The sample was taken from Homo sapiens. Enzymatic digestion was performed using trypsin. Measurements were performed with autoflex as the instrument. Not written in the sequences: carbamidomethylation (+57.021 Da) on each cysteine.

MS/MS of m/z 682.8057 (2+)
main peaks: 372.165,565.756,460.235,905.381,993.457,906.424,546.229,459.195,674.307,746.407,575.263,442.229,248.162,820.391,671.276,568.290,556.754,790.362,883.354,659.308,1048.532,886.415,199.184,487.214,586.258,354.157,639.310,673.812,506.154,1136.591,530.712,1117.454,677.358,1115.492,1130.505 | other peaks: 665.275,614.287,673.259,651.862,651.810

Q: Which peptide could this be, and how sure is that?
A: AYHSSLMDPDTK
Chance of being right: 99%

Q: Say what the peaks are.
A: 248.162: y2, 460.235: y4, 575.263: y5, 906.424: y8, 993.457: y9, 1130.505: y10, 565.756: y10 2+, 372.165: b3, 459.195: b4, 546.229: b5, 659.308: b6, 790.362: b7, 905.381: b8, 1117.454: b10, 442.229: y4-H2O, 556.754: y10-H2O 2+, 354.157: b3-H2O, 673.812: parent-H2O 2+, 674.307: parent-NH3 2+

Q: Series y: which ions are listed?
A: y2, y4, y5, y8, y9 and y10.

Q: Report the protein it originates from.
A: Actin-related protein 2/3 complex subunit 3 (ARPC3, O15145), residues 3 to 14.

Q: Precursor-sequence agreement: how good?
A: Compared with the calculated m/z (682.8112), the error amounts to -8.0 ppm.

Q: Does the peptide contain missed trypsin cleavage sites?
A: Zero missed sites.